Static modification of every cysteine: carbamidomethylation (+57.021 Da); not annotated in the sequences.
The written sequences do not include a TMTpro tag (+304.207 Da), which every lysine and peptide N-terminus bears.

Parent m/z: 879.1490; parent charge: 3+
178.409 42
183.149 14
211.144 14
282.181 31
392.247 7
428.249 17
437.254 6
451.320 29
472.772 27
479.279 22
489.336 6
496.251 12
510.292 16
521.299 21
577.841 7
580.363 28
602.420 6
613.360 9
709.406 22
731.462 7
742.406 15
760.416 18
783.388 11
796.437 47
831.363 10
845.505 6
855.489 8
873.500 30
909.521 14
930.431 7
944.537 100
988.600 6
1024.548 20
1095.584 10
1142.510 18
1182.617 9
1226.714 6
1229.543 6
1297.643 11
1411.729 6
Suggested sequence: SSPPSIAPLALDSADLSEEK - confident, 99%
Modifications: only the fixed ones
Molecular formula: C103[13C]14H193N23[15N]4O40
Bond coverage: 14 of 19
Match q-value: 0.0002
Measured neutral mass: 2634.425 Da
Order not fixed by the main ion series: P3-S5, P8-L11
Peak assignments: [(183.149, "internal PL-CO"), (211.144, "internal PL"), (282.181, "internal IAP"), (392.247, "b1"), (451.320, "y1"), (479.279, "b2"), (510.292, "internal PLALD"), (580.363, "y2"), (709.406, "y3"), (742.406, "b5-H2O"), (760.416, "b5"), (796.437, "y4"), (845.505, "a6"), (855.489, "b6-H2O"), (873.500, "b6"), (909.521, "y5"), (944.537, "b7"), (1024.548, "y6"), (1095.584, "y7"), (1182.617, "y8"), (1297.643, "y9")]

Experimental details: Sample origin: Homo sapiens. Digestion protease: trypsin. Fragmentation was carried out by HCD, with Orbitrap Fusion Lumos as the instrument.